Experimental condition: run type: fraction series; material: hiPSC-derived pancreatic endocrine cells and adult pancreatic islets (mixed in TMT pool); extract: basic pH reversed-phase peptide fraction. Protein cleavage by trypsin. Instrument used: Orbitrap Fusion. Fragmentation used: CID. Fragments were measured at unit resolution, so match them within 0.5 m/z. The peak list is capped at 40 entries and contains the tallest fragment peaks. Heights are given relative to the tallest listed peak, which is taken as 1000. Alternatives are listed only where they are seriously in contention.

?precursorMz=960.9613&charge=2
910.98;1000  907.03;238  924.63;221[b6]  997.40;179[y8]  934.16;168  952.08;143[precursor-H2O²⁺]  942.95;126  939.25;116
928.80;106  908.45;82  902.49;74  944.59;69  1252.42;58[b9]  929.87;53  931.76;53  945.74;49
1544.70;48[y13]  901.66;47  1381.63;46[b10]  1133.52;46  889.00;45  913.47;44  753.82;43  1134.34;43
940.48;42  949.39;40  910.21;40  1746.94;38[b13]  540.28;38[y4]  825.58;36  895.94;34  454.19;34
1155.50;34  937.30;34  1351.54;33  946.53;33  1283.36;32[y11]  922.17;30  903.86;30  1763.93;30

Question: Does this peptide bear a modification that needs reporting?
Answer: Yes, this peptide carries a TMT 6/10/11-plex tag on the N-terminus.

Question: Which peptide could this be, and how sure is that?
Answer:
  [TMT6plex]-FNFNGDTQVEMSFR (0.99)